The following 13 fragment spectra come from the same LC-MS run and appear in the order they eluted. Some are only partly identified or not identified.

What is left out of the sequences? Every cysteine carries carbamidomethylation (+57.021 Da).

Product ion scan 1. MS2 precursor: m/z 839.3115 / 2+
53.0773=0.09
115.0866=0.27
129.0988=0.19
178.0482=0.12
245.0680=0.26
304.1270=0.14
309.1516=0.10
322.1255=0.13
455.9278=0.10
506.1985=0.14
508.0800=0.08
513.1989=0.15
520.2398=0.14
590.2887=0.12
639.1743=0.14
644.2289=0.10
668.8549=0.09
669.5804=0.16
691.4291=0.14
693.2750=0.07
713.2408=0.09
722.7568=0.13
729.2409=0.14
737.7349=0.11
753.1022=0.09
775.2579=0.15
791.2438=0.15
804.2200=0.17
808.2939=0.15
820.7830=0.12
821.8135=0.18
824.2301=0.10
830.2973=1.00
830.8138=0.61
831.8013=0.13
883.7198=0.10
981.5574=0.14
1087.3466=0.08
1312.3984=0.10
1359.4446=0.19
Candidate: SFSPQTADDCPDDGK and a potassium ion in place of a proton (+37.956 Da), position not fixed by the fragments
Probability: 25%
Runners-up: none
Peaks accounted for: 304.1270 b_3-H2O, 713.2408 y_13-H2O(2+), 830.2973 parent-H2O(2+), 1359.4446 b_12

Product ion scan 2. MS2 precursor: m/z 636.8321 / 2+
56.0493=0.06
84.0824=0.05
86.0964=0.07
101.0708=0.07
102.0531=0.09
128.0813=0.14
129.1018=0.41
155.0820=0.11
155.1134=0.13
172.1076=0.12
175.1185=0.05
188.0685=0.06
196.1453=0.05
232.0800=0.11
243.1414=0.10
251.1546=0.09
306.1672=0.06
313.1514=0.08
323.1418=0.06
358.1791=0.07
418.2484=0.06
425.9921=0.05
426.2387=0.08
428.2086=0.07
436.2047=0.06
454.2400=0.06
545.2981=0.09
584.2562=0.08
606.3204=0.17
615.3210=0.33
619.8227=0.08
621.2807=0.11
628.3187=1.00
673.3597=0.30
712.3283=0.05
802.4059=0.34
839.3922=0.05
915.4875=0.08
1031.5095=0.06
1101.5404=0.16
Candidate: K(carb)ADIEQQIER
Probability: 55%
Runners-up: (carb)-KADIEQQIER [35%]
Localization is not certain.
Peaks accounted for, taking the likeliest candidate: 86.0964 L/I immonium, 101.0708 Q immonium, 102.0531 E immonium, 175.1185 y_1, 243.1414 b_2, 358.1791 b_3, 545.2981 y_4, 628.3187 parent-NH3(2+), 673.3597 y_5, 802.4059 y_6, 839.3922 b_7-NH3, 915.4875 y_7, 1101.5404 y_9

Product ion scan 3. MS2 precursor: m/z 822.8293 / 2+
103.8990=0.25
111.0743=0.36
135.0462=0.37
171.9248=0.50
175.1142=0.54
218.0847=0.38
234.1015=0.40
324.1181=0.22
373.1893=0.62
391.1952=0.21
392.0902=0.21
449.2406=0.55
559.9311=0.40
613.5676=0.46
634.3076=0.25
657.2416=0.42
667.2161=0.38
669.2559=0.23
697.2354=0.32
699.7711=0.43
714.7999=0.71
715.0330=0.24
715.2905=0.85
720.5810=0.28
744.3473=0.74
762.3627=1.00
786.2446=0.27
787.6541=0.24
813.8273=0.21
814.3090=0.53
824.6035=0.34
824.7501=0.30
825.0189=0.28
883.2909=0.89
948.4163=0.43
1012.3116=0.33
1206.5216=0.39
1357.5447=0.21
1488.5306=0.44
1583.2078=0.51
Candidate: SEAEEEADELESER, carrying a sodium ion in place of a proton (+21.982 Da) at an undetermined site
Probability: 40%
Runners-up: none
Peaks accounted for: 373.1893 y_3-H2O, 391.1952 y_3, 697.2354 b_6, 714.7999 y_12(2+), 744.3473 y_6-H2O, 762.3627 y_6, 813.8273 parent-H2O(2+), 814.3090 parent-NH3(2+), 883.2909 b_8, 948.4163 y_8, 1206.5216 y_10, 1357.5447 y_11

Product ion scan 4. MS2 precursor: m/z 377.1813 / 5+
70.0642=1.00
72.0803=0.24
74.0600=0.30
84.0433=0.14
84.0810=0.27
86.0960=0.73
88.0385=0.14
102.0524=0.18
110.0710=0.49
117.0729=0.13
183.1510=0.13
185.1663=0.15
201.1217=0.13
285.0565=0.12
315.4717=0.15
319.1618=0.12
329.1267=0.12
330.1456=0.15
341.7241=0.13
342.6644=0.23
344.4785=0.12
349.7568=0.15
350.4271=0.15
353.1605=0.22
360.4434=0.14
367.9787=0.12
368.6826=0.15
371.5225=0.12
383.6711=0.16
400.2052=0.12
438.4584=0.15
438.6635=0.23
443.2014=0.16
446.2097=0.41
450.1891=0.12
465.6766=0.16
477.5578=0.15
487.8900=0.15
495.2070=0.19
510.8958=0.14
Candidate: no reliable match

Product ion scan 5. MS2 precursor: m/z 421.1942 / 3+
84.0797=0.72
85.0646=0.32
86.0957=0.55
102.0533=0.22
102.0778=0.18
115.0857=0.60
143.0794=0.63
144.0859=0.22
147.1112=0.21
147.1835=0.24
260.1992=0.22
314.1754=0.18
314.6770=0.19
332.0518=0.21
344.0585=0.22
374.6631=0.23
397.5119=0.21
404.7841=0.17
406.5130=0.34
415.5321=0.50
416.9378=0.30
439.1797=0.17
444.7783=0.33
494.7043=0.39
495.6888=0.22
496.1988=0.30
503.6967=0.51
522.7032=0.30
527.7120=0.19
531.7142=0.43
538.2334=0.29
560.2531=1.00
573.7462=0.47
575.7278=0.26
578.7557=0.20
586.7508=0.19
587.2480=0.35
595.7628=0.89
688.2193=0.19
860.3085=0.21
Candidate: AAIEEYGTELK with a calcium ion in place of two protons (+37.947 Da); the site is not settled
Probability: 90%
Runners-up: none
Peaks accounted for: 84.0797 K-NH3 immonium, 86.0957 L/I immonium, 102.0533 E immonium, 115.0857 a_2, 143.0794 b_2, 147.1112 y_1, 260.1992 y_2, 374.6631 y_6(2+), 397.5119 y_10(3+), 439.1797 y_7(2+), 494.7043 y_8-H2O(2+), 503.6967 y_8(2+), 560.2531 y_9(2+), 586.7508 y_10-H2O(2+), 587.2480 y_10-NH3(2+), 595.7628 y_10(2+)

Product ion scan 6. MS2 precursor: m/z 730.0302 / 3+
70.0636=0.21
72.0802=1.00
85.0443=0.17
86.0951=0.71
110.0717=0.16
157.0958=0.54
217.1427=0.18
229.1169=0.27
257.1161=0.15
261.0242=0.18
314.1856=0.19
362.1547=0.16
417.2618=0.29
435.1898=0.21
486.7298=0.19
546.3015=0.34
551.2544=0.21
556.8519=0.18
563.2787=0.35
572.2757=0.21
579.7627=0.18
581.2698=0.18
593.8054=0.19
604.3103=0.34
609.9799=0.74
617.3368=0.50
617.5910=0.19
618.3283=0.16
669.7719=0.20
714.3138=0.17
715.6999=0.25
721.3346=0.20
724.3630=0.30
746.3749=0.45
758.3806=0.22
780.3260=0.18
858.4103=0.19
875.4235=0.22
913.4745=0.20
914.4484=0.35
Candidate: IKTAEQEADDIVEEAEAK(carb)R
Probability: 40%
Runners-up: none
Peaks accounted for: 72.0802 V immonium, 86.0951 L/I immonium, 417.2618 y_3, 546.3015 y_4, 551.2544 b_10(2+), 617.3368 y_5, 724.3630 parent-NH3(3+), 746.3749 y_6, 858.4103 y_7-NH3, 875.4235 y_7

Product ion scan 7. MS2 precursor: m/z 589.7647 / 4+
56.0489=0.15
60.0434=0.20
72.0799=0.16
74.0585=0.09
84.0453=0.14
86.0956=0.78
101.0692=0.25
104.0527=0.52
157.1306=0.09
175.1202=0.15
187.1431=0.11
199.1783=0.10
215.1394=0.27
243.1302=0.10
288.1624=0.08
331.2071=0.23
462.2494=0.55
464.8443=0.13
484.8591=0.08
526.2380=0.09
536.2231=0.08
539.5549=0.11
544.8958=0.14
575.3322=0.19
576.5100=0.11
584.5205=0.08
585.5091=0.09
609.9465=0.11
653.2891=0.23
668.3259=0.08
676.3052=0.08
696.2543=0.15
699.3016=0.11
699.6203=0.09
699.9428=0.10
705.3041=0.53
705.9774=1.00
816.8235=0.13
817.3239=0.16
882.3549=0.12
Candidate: ELSAEYDRDYEIQMLMGVR with a potassium ion in place of a proton (+37.956 Da); the site is not settled
Probability: 40%
Runners-up: none
Peaks accounted for: 60.0434 S immonium, 72.0799 V immonium, 84.0453 E-H2O immonium, 86.0956 L/I immonium, 101.0692 Q immonium, 104.0527 M immonium, 175.1202 y_1, 215.1394 a_2, 243.1302 b_2, 331.2071 y_3, 462.2494 y_4, 575.3322 y_5, 585.5091 parent-NH3(4+), 676.3052 y_16(3+), 696.2543 b_11-H2O(2+), 705.3041 y_17(3+), 816.8235 b_13-H2O(2+), 817.3239 b_13-NH3(2+), 882.3549 b_14-H2O(2+)

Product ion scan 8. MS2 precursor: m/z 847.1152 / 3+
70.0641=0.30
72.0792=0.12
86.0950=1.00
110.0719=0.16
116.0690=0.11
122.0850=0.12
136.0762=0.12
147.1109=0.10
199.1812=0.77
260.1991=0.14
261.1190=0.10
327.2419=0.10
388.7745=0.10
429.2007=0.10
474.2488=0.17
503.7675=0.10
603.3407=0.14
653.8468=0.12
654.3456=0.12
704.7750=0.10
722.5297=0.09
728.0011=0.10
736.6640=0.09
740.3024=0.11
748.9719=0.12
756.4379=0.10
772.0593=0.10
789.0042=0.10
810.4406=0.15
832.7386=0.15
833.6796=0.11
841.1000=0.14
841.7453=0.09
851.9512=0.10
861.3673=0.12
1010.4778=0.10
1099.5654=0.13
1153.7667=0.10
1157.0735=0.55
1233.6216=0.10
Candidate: IIDEADAVILGTPVYHGSYSGVLK with a sodium ion in place of a proton (+21.982 Da) (unlocalised)
Probability: 40%
Runners-up: none
Peaks accounted for: 70.0641 P immonium, 72.0792 V immonium, 86.0950 L/I immonium, 110.0719 H immonium, 136.0762 Y immonium, 147.1109 y_1, 199.1812 a_2, 260.1991 y_2, 429.2007 int. IDEA, 474.2488 y_9(2+), 653.8468 y_12(2+), 654.3456 y_12(2+) iso1, 810.4406 y_8, 841.1000 parent-H2O(3+), 1099.5654 y_21(2+), 1157.0735 y_22(2+), 1233.6216 b_12

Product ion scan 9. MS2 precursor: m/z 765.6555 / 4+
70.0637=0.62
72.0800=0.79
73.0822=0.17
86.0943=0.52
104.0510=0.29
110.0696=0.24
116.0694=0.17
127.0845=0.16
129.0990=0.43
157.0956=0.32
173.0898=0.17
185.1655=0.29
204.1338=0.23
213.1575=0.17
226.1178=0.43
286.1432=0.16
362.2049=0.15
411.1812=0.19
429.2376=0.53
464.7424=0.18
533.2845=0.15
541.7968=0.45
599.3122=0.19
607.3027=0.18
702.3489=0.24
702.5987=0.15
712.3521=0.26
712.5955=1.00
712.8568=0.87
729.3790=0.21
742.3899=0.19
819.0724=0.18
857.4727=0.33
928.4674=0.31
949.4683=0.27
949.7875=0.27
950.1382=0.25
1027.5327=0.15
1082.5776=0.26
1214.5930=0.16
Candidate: GVATLYPETIHIVTLADTGVEKPADLEGK with a sodium ion in place of a proton (+21.982 Da); the site is not settled
Probability: 40%
Runners-up: none
Peaks accounted for: 70.0637 P immonium, 72.0800 V immonium, 73.0822 V immonium iso1, 86.0943 L/I immonium, 110.0696 H immonium, 157.0956 b_2, 204.1338 y_2, 429.2376 y_8(2+), 712.3521 y_7-NH3, 729.3790 y_7, 857.4727 y_8

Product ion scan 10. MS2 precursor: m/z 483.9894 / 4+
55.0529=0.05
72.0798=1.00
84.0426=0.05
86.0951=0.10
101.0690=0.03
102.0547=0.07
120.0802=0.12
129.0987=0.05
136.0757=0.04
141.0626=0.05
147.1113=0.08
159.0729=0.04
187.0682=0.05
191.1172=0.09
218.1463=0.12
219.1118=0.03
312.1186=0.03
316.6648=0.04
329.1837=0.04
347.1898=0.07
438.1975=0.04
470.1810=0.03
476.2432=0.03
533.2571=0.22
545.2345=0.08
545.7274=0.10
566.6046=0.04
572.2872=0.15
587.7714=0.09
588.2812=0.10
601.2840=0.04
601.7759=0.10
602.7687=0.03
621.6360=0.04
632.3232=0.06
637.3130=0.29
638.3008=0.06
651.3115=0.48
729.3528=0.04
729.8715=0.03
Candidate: AFYEQLLEGLVVGEEAK with a calcium ion in place of two protons (+37.947 Da); the site is not settled
Probability: 40%
Runners-up: none
Peaks accounted for: 72.0798 V immonium, 84.0426 E-H2O immonium, 86.0951 L/I immonium, 101.0690 Q immonium, 102.0547 E immonium, 120.0802 F immonium, 136.0757 Y immonium, 147.1113 y_1, 191.1172 a_2, 218.1463 y_2, 219.1118 b_2, 316.6648 y_6(2+), 329.1837 y_3-H2O, 347.1898 y_3, 476.2432 y_4, 533.2571 y_5, 632.3232 y_6

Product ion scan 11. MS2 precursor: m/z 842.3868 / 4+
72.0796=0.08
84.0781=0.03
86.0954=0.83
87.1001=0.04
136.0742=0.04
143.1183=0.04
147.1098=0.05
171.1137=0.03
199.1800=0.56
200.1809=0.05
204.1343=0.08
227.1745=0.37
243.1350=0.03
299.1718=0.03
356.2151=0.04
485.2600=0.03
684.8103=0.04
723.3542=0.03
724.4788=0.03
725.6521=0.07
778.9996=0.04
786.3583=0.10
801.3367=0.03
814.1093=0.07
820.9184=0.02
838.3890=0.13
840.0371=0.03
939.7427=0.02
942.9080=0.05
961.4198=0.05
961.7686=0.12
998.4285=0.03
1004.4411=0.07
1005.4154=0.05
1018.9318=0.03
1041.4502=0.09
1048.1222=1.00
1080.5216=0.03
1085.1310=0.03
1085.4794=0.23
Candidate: ILEEGEEARDELVAEAEDHIDDAVEYAIGK with a calcium ion in place of two protons (+37.947 Da) (unlocalised)
Probability: 40%
Runners-up: none
Peaks accounted for: 72.0796 V immonium, 86.0954 L/I immonium, 87.1001 L/I immonium iso1, 136.0742 Y immonium, 143.1183 int. VA-CO, 171.1137 int. VA, 199.1800 a_2, 200.1809 a_2 iso1, 204.1343 y_2, 227.1745 b_2, 243.1350 int. LE, 356.2151 b_3, 485.2600 b_4, 723.3542 y_13(2+), 801.3367 b_21(3+), 814.1093 y_29(4+), 961.4198 b_17(2+), 1004.4411 y_27(3+), 1018.9318 b_18(2+), 1080.5216 y_10

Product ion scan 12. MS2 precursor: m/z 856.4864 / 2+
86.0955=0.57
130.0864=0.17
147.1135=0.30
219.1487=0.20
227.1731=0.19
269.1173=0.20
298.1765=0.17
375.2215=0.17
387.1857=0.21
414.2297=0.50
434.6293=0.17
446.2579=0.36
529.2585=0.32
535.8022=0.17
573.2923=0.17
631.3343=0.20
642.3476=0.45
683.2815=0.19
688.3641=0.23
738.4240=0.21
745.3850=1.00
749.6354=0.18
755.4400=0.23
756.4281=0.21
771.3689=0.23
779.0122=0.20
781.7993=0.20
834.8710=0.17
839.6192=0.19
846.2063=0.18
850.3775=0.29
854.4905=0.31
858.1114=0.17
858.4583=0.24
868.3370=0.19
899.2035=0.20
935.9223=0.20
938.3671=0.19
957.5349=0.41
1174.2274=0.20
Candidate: (carb)-VSLADLIVLGGNAAVEK
Probability: 90%
Runners-up: none
Theoretical neutral mass: 1710.9516 Da
Mass error: +3.9 ppm
Intensity explained: 59%
Bond coverage: 11 of 16
Peaks accounted for: 86.0955 L/I immonium, 130.0864 y_1-NH3, 147.1135 y_1, 227.1731 int. LI, 375.2215 y_3, 387.1857 int. SLAD, 414.2297 b_4, 446.2579 y_4, 529.2585 b_5, 535.8022 y_11(2+), 631.3343 y_6, 642.3476 b_6, 688.3641 y_7, 745.3850 y_8, 755.4400 b_7, 854.4905 b_8, 858.4583 y_9, 957.5349 y_10

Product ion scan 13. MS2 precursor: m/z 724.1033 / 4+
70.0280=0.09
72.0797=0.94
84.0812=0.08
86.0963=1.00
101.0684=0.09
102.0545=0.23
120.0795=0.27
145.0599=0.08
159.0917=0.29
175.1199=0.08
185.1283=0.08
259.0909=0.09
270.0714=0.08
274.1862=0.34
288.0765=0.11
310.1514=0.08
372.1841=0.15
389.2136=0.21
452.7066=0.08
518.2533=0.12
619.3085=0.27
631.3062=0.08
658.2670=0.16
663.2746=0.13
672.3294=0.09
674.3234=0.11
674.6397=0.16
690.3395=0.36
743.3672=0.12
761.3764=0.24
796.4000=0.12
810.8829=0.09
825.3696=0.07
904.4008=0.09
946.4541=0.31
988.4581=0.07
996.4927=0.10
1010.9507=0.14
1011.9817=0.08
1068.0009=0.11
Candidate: NGDIDAAFVVGGWPVGAIEELAATEDVR + a sodium ion in place of a proton (+21.982 Da) (site open)
Probability: 40%
Runners-up: none
Peaks accounted for: 72.0797 V immonium, 86.0963 L/I immonium, 102.0545 E immonium, 120.0795 F immonium, 159.0917 W immonium, 175.1199 y_1, 185.1283 int. AI, 270.0714 b_3-NH3, 274.1862 y_2, 310.1514 y_5(2+), 372.1841 y_3-NH3, 389.2136 y_3, 518.2533 y_4, 619.3085 y_5, 672.3294 y_6-H2O, 690.3395 y_6, 743.3672 y_7-H2O, 761.3764 y_7, 796.4000 y_15(2+), 946.4541 y_18(2+)

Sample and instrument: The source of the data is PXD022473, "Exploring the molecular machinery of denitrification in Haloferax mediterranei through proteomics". Organism(s): Haloferax mediterranei ATCC 33500. Membrane pellet solubilised with Triton X-100, enriched by DEAE-Sepharose then Q-Sepharose; TCA precipitation, reduction, alkylation, trypsin in-solution digestion, C18 desalting; Agilent 1290 LC with AdvanceBio peptide mapping column, 6550 QTOF, positive ESI, Auto MS/MS top 20. The sample: strain: R-4 (ATCC 33500); material: membrane fraction (detergent micelles); genotype: wild type; treatment: anaerobic with 50 mM nitrate (denitrifying); time: 6 days anaerobic incubation; medium: 20% salt water with 0.5% yeast extract; extract: Triton X-100 solubilised membrane proteins; method: reversed-phase peptide LC, positive ESI QTOF, Auto MS/MS. Protease: trypsin. MS/MS fragmentation: CID.